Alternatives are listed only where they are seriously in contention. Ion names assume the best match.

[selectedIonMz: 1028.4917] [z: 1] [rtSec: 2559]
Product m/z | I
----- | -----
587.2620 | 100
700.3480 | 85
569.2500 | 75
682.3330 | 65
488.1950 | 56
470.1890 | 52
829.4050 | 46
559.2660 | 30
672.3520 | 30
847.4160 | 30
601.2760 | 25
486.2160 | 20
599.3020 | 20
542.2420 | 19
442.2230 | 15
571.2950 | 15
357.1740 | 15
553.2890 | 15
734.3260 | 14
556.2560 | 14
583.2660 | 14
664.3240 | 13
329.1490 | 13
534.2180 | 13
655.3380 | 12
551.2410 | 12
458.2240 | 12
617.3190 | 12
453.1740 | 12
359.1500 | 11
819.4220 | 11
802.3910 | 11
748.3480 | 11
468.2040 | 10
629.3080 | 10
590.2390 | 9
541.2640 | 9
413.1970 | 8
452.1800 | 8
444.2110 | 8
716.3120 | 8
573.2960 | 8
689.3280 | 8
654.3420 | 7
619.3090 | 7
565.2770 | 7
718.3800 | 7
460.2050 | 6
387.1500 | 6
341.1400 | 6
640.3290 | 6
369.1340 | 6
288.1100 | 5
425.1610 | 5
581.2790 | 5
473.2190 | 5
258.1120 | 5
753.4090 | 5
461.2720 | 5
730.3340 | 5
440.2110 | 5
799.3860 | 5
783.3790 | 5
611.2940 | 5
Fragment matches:
* 329.15 = y2 +FY
* 442.22 = y3 +L
* 288.11 = b3 +TEG
* 359.15 = b4 +A
* 488.20 = b5 +E
* 587.26 = b6 +V
* 700.35 = b7 +L
* 847.42 = b8 +F
* 341.14 = b4-H2O
* 470.19 = b5-H2O
* 569.25 = b6-H2O
* 682.33 = b7-H2O
* 829.41 = b8-H2O
* 460.21 = a5
* 559.27 = a6
* 672.35 = a7
* 819.42 = a8
* 357.17 = int. GAEV
* 387.15 = int. EGAE
Peptide candidates:
1. TEGAEVLFY (0.99)
Mods: none
Chemical formula: C48H69N9O16
Calculated mass: 1027.4862 Da
Precursor mass error: -1.8 ppm
Bonds covered: 6 of 8
Protein match: BLOC-3 complex member HPS1 (HPS1, Q92902)
Residues: 8-16
Organism: Homo sapiens
Precursor neutral mass: 1027.484 Da

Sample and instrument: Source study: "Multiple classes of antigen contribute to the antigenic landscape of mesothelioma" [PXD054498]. Sample origin: Homo sapiens. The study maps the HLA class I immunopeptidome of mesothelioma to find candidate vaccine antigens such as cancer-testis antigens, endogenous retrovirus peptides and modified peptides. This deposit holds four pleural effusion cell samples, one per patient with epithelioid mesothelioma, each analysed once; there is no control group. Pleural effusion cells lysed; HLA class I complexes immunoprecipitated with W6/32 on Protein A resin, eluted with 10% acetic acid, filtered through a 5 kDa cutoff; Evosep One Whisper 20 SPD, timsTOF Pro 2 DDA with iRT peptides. Sample conditions: material: pleural effusion cells; clinical group: epithelioid malignant pleural mesothelioma; extract: HLA class I peptides (W6/32 immunoprecipitation). Prep note: protease digestion skipped. Acquired on Bruker Daltonics timsTOF series.